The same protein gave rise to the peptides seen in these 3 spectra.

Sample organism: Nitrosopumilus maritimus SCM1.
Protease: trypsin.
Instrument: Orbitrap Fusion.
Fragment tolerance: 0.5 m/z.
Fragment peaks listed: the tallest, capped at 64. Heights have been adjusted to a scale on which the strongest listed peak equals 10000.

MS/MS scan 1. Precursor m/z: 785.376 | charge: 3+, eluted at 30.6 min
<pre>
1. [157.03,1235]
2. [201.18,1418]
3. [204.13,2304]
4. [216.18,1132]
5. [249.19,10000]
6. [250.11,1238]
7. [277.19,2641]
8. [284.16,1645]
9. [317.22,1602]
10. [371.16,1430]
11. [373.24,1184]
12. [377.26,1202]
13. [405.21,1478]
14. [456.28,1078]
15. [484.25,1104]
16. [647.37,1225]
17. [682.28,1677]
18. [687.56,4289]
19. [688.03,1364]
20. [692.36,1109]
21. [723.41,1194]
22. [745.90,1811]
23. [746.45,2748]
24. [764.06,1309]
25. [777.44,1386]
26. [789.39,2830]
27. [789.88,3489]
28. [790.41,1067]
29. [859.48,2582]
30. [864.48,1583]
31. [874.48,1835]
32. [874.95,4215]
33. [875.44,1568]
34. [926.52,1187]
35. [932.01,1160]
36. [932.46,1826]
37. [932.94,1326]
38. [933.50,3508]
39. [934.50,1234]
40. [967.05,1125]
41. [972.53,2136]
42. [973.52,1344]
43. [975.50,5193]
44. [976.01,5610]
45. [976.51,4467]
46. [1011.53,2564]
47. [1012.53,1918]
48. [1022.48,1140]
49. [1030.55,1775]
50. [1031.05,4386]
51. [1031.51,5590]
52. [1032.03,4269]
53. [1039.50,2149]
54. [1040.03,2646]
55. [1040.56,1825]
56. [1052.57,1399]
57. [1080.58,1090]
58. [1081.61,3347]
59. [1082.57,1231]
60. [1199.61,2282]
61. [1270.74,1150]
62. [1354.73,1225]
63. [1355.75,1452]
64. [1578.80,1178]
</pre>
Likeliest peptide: YLQSDGISGTDHFWNNTTLGK
Estimated confidence: 99%
Fragment annotation:
204.13 y2+
317.22 y3+
933.50 y8+
1080.58 y9+
745.90 y13++
789.39 y14++
874.48 y16++
932.01 y17++
975.50 y18++
1039.50 y19++
277.19 b2+
405.21 b3+
777.44 b7+
864.48 b8+
1022.48 b10+
1030.55 y19-H2O++
647.37 b6-NH3+
249.19 a2+
377.26 a3+
934.50 y8+ iso1

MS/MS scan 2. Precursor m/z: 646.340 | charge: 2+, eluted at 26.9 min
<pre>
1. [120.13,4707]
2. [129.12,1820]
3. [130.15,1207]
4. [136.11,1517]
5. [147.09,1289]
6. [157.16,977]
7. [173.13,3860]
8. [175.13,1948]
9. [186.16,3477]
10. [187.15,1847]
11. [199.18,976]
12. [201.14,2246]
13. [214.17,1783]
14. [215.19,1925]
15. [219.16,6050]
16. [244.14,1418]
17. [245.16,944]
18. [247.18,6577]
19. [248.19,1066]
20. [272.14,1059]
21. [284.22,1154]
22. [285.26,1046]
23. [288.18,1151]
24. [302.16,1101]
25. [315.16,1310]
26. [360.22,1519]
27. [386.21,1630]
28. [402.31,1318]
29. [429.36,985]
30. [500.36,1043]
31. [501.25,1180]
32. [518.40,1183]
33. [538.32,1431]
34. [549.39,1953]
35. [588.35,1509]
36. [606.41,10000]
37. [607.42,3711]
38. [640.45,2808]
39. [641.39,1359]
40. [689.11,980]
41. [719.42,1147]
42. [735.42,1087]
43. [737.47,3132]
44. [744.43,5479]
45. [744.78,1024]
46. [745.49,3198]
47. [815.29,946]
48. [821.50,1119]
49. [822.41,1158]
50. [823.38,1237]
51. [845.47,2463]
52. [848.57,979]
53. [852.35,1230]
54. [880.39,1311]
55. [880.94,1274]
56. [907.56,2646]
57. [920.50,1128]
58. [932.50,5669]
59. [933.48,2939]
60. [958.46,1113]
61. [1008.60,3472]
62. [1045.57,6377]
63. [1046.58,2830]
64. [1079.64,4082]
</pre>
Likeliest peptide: VFLSTPEQGWK
Estimated confidence: 99%
Fragment annotation:
147.09 y1+
518.40 y4+
744.43 y6+
845.47 y7+
932.50 y8+
1045.57 y9+
247.18 b2+
360.22 b3+
129.12 y1-H2O+
500.36 y4-H2O+
501.25 y4-NH3+
429.36 b4-H2O+
219.16 a2+
315.16 y2-H2O+ or y5-H2O++
120.13 immonium F
933.48 y8+ iso1
1046.58 y9+ iso1

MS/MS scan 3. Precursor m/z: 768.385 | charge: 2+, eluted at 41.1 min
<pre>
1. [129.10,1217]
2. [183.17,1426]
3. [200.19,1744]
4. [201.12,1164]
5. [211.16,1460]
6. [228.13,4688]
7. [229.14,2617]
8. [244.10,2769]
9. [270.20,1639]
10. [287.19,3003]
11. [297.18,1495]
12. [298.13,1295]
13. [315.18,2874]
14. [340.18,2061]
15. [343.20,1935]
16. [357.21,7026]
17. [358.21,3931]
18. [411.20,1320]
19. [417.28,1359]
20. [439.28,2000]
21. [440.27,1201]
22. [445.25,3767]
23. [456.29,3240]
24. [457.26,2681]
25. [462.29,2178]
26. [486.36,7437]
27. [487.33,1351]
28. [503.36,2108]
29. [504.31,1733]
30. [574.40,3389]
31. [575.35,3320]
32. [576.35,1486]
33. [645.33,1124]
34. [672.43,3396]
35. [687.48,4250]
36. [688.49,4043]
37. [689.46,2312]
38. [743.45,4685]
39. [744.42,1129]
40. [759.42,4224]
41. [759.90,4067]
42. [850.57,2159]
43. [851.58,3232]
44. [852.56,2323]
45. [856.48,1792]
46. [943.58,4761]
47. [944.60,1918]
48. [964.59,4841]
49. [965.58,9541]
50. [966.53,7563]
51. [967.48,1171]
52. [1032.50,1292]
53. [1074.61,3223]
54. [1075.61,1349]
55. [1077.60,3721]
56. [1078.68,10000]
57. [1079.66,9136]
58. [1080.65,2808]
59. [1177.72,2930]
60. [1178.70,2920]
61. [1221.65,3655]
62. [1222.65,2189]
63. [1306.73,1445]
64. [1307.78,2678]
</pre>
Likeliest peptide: QWFMSIAGEPLEK
Estimated confidence: 99%
Fragment annotation:
486.36 y4+
672.43 y6+
743.45 y7+
856.48 y8+
943.58 y9+
1074.61 y10+
1221.65 y11+
315.18 b2+
462.29 b3+
129.10 y1-H2O+
297.18 b2-H2O+
445.25 b3-NH3+
1032.50 b9-H2O+
287.19 a2+
759.42 p-H2O++
487.33 y4+ iso1
744.42 y7+ iso1
944.60 y9+ iso1
1075.61 y10+ iso1
1222.65 y11+ iso1

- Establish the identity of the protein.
  dolichyl-phosphooligosaccharide-protein glycotransferase (Nmar_0075, A9A114).

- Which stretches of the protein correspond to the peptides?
  VFLSTPEQGWK (551-561), QWFMSIAGEPLEK (603-615), YLQSDGISGTDHFWNNTTLGK (616-636).

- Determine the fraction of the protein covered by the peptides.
  45 of 712 residues; coverage 6%.